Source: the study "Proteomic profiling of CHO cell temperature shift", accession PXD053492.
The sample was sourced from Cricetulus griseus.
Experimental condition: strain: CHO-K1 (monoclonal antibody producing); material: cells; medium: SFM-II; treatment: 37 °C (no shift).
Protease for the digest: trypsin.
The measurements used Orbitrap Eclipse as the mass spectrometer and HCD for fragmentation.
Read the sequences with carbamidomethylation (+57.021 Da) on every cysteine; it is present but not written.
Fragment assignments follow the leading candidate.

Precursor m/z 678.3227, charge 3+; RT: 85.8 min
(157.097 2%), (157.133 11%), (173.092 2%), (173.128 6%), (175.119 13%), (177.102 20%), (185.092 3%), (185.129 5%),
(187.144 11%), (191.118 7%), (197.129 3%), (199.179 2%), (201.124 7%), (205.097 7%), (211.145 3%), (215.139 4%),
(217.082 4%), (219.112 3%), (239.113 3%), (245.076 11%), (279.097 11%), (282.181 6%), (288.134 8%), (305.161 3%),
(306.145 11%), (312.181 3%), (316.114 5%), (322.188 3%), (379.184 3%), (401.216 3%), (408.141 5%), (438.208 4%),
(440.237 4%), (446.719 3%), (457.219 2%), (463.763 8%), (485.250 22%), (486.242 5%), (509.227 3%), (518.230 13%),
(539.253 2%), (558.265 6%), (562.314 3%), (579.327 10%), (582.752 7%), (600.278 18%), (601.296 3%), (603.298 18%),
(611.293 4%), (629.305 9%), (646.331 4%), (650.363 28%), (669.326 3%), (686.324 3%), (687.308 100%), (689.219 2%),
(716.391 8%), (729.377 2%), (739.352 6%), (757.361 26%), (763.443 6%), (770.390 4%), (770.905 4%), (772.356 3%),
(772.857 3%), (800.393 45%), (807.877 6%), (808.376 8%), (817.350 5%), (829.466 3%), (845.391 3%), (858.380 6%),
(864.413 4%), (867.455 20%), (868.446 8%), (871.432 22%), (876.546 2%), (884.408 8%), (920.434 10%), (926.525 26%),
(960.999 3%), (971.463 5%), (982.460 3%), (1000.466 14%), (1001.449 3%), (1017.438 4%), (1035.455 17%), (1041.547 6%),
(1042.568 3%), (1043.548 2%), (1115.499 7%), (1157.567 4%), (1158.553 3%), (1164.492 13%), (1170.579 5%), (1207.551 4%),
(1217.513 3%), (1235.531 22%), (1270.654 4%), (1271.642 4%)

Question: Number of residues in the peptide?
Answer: Residue count: 17.

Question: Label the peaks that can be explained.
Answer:
* 175.119 = y1
* 177.102 = a2
* 205.097 = b2
* 288.134 = b3-H2O
* 306.145 = b3
* 312.181 = y2
* 401.216 = b4-H2O
* 440.237 = y3
* 463.763 = y7²⁺
* 603.298 = y4
* 716.391 = y5
* 772.356 = y12²⁺
* 772.857 = y12²⁺+i
* 807.877 = y13²⁺
* 808.376 = y13²⁺+i
* 829.466 = y6
* 864.413 = y14²⁺
* 926.525 = y7
* 1041.547 = y8
* 1170.579 = y9

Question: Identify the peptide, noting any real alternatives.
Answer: GFTLADEEEDPLIYQHR
Certainty: very strong
Lower-ranked matches: none in contention
Likely co-fragmented peptide: AFTHTAQYDEAISDYFR, 3+, precursor 678.97. Ions: b2 219.112, y2 322.188, b4 457.219, y3 485.250, b5 558.265, y4 600.278, b6 629.305, y5 687.308, b7 757.361, y6 800.393, y7 871.432, b9 1035.455, y9 1115.499, b10 1164.492, b11 1235.531